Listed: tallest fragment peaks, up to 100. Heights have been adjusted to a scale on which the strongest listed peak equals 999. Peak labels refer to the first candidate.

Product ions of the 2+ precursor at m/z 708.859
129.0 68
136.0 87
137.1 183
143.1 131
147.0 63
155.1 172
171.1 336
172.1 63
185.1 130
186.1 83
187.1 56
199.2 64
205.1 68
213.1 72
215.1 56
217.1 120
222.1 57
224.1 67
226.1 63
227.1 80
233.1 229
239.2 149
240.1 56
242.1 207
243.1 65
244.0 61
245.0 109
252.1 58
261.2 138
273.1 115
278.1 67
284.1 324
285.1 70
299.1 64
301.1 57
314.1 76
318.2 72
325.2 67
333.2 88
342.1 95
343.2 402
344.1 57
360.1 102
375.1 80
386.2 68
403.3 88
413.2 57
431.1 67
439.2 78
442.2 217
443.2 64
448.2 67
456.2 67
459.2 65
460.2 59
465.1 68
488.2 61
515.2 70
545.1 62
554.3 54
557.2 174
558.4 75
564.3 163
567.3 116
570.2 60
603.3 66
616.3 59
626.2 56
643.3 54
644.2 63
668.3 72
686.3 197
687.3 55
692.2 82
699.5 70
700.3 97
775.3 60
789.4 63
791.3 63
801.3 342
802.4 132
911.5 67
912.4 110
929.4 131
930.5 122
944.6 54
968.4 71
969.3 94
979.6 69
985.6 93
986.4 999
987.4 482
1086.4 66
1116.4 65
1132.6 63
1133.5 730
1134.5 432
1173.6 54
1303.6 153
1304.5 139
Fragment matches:
155.1,y1
242.1,y2
343.2,y3
442.2,y4
557.2,y5
686.3,y6
801.3,y7
929.4,y8
465.1,y8(2+)
986.4,y9
1133.5,y10
567.3,y10(2+)
1303.6,y12
171.1,b2
284.1,b3
488.2,b5
616.3,b6
137.1,y1-H2O
224.1,y2-H2O
325.2,y3-H2O
668.3,y6-H2O
911.5,y8-H2O
912.4,y8-NH3
968.4,y9-H2O
969.3,y9-NH3
1116.4,y10-NH3
413.2,b4-H2O
143.1,a2
403.3,a4
443.2,y4 M+1
558.4,y5 M+1
687.3,y6 M+1
802.4,y7 M+1
987.4,y9 M+1
1134.5,y10 M+1
1304.5,y12 M+1
First choice: IGIFGQDEDVTSK(+8) (confident)
Modified residues: a heavy SILAC label on K13 | Molecular formula: C55[13C]6H97N13[15N]2O23 | Intensity explained: 59% | From protein: Sarcoplasmic/endoplasmic reticulum calcium ATPase 2 (ATP2A2, P16615) | Organism: Homo sapiens | Observed mass: 1415.703 Da | Residues whose order the peaks leave open: none

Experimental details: Sample origin: Homo sapiens. Instrument for these spectra: Orbitrap Fusion. Fragment masses are of low resolution, good to about 0.5 m/z.